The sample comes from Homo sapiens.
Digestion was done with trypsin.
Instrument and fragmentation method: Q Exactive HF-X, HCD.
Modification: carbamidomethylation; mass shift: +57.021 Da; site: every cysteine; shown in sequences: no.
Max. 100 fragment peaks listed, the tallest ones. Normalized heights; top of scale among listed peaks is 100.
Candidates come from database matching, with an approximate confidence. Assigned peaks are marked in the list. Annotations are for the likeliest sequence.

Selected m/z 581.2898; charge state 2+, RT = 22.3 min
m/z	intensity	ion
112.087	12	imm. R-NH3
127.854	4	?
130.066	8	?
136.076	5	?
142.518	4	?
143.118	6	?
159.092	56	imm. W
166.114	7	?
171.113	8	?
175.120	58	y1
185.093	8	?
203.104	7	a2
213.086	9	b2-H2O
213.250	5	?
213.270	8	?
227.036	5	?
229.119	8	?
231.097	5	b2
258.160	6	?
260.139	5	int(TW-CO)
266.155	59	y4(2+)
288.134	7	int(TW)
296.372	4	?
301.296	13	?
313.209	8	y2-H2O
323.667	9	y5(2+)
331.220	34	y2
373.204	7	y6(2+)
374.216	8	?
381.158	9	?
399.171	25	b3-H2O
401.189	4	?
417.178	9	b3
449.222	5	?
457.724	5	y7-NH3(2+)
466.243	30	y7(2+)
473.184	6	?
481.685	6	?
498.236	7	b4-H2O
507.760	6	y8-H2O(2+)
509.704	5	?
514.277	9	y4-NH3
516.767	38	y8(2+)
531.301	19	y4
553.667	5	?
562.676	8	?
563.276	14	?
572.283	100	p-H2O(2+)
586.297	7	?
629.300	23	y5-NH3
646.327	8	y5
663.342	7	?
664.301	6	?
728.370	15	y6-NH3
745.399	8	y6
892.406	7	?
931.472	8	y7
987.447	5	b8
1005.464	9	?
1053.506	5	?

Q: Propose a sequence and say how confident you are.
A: ETWVDAERR
Match confidence: 99%

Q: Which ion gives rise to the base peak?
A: mz=572.283; ion=p-H2O(2+); description=the whole peptide after loss of water

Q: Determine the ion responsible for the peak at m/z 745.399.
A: It is y6 at m/z 745.399: the last 6 residues (VDAERR), charge 1+.